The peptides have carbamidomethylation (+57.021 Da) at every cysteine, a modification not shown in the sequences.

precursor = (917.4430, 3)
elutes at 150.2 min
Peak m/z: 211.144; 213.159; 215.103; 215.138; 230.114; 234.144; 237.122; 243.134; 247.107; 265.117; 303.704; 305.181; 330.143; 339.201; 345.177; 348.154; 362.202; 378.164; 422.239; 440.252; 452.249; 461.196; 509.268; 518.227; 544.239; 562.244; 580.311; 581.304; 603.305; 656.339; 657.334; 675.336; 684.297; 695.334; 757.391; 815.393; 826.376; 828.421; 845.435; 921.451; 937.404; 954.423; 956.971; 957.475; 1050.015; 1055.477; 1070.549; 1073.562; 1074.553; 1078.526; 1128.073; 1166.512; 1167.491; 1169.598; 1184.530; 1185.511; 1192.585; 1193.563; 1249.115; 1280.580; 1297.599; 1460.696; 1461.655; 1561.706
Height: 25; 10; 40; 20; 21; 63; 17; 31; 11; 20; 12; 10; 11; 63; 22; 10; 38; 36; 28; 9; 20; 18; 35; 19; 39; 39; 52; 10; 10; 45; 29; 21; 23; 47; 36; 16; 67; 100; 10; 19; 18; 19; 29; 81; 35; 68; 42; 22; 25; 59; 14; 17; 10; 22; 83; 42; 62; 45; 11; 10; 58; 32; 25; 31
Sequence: DVYTTLSAPIQTYLETQMDAFQSK
Match probability: 0.99
Formula: C122H188N28O42S | Error: -3.1 ppm | Bond coverage: 14 of 23 | Protein: Penicillin-binding protein PBP2X (pbp2x, A0AAX1K0V7) | Position in protein: 261-284 | Order not shown by the fragments: D1-V2, T4-Q11, S23-K24
Ion assignments: 234.144 y(2) | 362.202 y(3) | 509.268 y(4) | 580.311 y(5) | 695.334 y(6) | 826.376 y(7) | 954.423 y(8) | 1055.477 y(9) | 1184.530 y(10) | 1297.599 y(11) | 1460.696 y(12) | 1561.706 y(13) | 215.103 b(2) | 378.164 b(3) | 345.177 y(3)-17 | 937.404 y(8)-17 | 1166.512 y(10)-18 | 1167.491 y(10)-17 | 1280.580 y(11)-17 | 461.196 b(4)-18 | 562.244 b(5)-18 | 675.336 b(6)-18 | 211.144 internal-PI | 215.138 internal-TL | 230.114 internal-QT | 237.122 internal-YT-28 | 243.134 internal-LE | 247.107 internal-YT-18 | 265.117 internal-YT | 339.201 internal-PIQ | 440.252 internal-PIQT

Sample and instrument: organism=Streptococcus mutans serotype C. Recorded for this sample: material: cytoplasmic membrane; medium: Terleckyj defined medium; genotype: srtA deletion. Digestion protease: trypsin. Instrument | Q Exactive HF.